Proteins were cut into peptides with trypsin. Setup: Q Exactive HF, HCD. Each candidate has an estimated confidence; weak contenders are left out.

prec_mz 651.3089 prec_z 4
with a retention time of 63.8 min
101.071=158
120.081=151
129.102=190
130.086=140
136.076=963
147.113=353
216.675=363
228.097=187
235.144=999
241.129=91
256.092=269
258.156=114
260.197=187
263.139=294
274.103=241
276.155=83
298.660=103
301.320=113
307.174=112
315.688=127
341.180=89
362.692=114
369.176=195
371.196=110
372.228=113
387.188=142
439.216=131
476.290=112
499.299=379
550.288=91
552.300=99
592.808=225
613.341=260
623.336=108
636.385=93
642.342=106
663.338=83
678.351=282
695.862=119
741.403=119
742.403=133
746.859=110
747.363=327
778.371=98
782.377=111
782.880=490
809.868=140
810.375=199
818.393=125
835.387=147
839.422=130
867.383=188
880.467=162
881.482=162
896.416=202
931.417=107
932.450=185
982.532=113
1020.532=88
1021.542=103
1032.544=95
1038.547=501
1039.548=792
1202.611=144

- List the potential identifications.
  TRLQNQQN[Deamidated]GQRM[Oxidation]YASMSDCLIK
Chance of being right: 95%
Not ruled out: TRLQNQQN[Deamidated]GQRMYASM[Oxidation]SDCLIK, probability 5%

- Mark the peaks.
  101.07 Q immonium; 129.10 y1-H2O; 130.09 y1-NH3; 136.08 Y immonium; 147.11 y1; 241.13 b2-NH3; 258.16 b2; 260.20 y2; 298.66 b5-NH3^2; 307.17 b5^2; 362.69 b6-NH3^2; 476.29 y4; 499.30 b4; 613.34 b5; 663.34 b11^2; 678.35 y6; 741.40 b6; 809.87 y14^2; 810.38 y14^2 13C; 818.39 b13^2; 835.39 y15-CH4SO^2; 867.38 y15^2; 896.42 y8; 931.42 y16^2

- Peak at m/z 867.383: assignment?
  m/z 867.383 is assigned as y15^2, that is, the last 15 residues (NGQRMYASMSDCLIK), charge 2+.

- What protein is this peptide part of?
  Mitochondrial glutamate carrier 1 (Slc25a22, Q9D6M3), residues 34 to 55.

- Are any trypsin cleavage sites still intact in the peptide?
  The chain stayed uncut after R2 and R11, which makes 2.

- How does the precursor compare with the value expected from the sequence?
  Since the calculated m/z is 651.3097, the error works out to -1.3 ppm.